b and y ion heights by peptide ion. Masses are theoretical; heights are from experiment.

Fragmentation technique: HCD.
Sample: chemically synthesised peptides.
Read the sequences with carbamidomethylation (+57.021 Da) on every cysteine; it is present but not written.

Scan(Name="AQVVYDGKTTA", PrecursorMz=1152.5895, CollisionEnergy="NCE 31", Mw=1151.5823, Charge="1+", moz=[200.103, 299.171, 398.240, 420.245, 477.267, 561.303, 592.294, 676.330, 755.357, 854.425, 861.446, 953.494, 962.494, 1063.542], ab=[56, 100, 46, 14, 33, 9, 19, 12, 40, 11, 15, 6, 37, 11], label=["b2", "b3", "b4", "y4", "y5", "b5", "y6", "b6", "y7", "y8", "b8", "y9", "b9", "b10"])

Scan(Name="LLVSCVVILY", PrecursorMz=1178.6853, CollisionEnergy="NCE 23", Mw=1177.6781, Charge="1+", moz=[573.307, 672.375, 771.443, 853.449, 884.527, 997.611], ab=[6, 40, 69, 2, 100, 61], label=["b5", "b6", "b7", "y7", "b8", "b9"])

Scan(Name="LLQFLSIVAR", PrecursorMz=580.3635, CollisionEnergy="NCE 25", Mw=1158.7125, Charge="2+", moz=[175.119, 227.175, 246.156, 329.716, 345.224, 355.234, 458.309, 467.279, 502.302, 523.821, 545.341, 615.386, 658.425, 702.419, 805.493, 815.503, 933.552, 1046.636], ab=[5, 44, 12, 3, 22, 43, 19, 47, 18, 11, 78, 10, 54, 3, 100, 2, 79, 5], label=["y1", "b2", "y2", "y6²⁺", "y3", "b3", "y4", "y8²⁺", "b4", "y9²⁺", "y5", "b5", "y6", "b6", "y7", "b7", "y8", "y9"])

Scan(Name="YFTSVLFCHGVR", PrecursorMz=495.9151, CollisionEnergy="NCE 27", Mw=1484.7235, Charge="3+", moz=[175.119, 234.638, 274.187, 311.139, 314.653, 331.209, 388.187, 412.187, 444.729, 468.268, 494.263, 537.779, 588.303, 628.298, 661.837, 775.367, 888.451, 987.519, 1074.551], ab=[5, 2, 1, 19, 3, 11, 10, 2, 29, 12, 21, 30, 100, 24, 23, 44, 31, 7, 6], label=["y1", "y4²⁺", "y2", "b2", "y5²⁺", "y3", "y6²⁺", "b3", "y7²⁺", "y4", "y8²⁺", "y9²⁺", "y10²⁺", "y5", "y11²⁺", "y6", "y7", "y8", "y9"])

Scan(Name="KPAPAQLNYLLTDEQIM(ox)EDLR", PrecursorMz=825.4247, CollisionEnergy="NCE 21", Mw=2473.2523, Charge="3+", moz=[175.119, 226.155, 288.203, 297.192, 396.700, 403.230, 410.737, 460.729, 492.269, 525.250, 532.273, 548.811, 582.764, 593.341, 605.353, 633.288, 655.877, 679.308, 689.830, 706.425, 713.390, 746.372, 777.912, 792.392, 841.941, 898.483, 920.451, 941.467, 972.001, 983.531, 1036.522, 1049.493, 1094.036, 1096.615, 1125.060, 1150.578, 1164.520, 1209.699, 1265.568, 1310.747, 1378.652, 1425.774, 1491.736, 1554.816, 1682.875], ab=[28, 6, 32, 11, 9, 23, 4, 13, 33, 12, 39, 60, 12, 6, 64, 48, 47, 100, 28, 7, 45, 7, 40, 74, 57, 33, 43, 1, 14, 23, 8, 30, 13, 38, 1, 9, 40, 32, 58, 7, 22, 5, 3, 5, 2], label=["y1", "b2", "y2", "b3", "y6²⁺", "y3", "b8²⁺", "y7²⁺", "b9²⁺", "y8²⁺", "y4", "b10²⁺", "y9²⁺", "b6", "b11²⁺", "y10²⁺", "b12²⁺", "y5", "y11²⁺", "b7", "b13²⁺", "y12²⁺", "b14²⁺", "y6", "b15²⁺", "b16²⁺", "y7", "y15²⁺", "b17²⁺", "b9", "b18²⁺", "y8", "b19²⁺", "b10", "y19²⁺", "b20²⁺", "y9", "b11", "y10", "b12", "y11", "b13", "y12", "b14", "b15"])

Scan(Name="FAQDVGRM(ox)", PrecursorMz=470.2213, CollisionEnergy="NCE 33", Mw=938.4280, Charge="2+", moz=[166.053, 219.113, 239.626, 322.154, 347.171, 361.169, 379.176, 396.687, 462.198, 478.244, 593.271, 721.330, 792.367], ab=[8, 47, 10, 5, 8, 10, 89, 3, 9, 72, 100, 73, 38], label=["y1", "b2", "y4²⁺", "y2", "b3", "y6²⁺", "y3", "y7²⁺", "b4", "y4", "y5", "y6", "y7"])

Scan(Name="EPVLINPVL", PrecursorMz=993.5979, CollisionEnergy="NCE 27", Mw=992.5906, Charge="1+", moz=[227.103, 231.170, 326.171, 328.223, 439.255, 442.266, 552.339, 555.350, 666.382, 668.434, 763.435, 767.503, 862.503], ab=[3, 9, 23, 66, 79, 82, 84, 6, 100, 9, 10, 1, 19], label=["b2", "y2", "b3", "y3", "b4", "y4", "b5", "y5", "b6", "y6", "b7", "y7", "b8"])

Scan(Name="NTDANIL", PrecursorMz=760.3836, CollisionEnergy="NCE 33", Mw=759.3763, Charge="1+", moz=[216.098, 331.125, 402.162, 516.205, 629.289], ab=[100, 53, 81, 72, 40], label=["b2", "b3", "b4", "b5", "b6"])

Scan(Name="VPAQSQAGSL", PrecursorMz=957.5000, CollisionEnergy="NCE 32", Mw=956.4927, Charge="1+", moz=[197.128, 268.166, 276.155, 347.193, 396.224, 475.251, 483.256, 562.283, 611.315, 682.352, 690.342, 739.373, 761.379, 826.405, 858.432], ab=[45, 29, 7, 11, 100, 19, 59, 16, 87, 87, 13, 35, 6, 20, 80], label=["b2", "b3", "y3", "y4", "b4", "y5", "b5", "y6", "b6", "b7", "y7", "b8", "y8", "b9", "y9"])